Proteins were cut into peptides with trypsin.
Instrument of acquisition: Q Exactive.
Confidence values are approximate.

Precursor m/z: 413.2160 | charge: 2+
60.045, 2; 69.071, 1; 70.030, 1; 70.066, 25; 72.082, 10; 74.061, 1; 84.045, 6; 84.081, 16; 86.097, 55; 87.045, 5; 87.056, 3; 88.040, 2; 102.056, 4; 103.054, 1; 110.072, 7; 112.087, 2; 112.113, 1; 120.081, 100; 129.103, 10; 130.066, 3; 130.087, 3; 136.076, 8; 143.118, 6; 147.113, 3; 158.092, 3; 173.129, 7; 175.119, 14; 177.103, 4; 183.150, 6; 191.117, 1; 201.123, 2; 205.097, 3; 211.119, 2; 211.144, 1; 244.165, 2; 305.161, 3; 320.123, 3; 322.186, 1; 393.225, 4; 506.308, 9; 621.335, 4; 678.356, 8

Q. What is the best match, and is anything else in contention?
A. FGDIAFR, 0.99

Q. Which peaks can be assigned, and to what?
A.
120.08	F immonium
86.10	L/I immonium
175.12	y1
506.31	y4
678.36	y6
177.10	a2
621.34	y5
393.23	y3
320.12	b3
205.10	b2
305.16	y2-17
158.09	y1-17
112.09	R-17 immonium
88.04	D immonium
322.19	y2

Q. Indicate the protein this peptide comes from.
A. Serine/threonine-protein kinase BSK2 (BSK2, Q9LS26), residues 387 to 393 (other genes whose proteins hold it: 1).

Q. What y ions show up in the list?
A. y1, y2, y3, y4, y5 and y6.

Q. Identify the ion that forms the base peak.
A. Peak at m/z 120.081, assigned F immonium: the immonium ion of phenylalanine.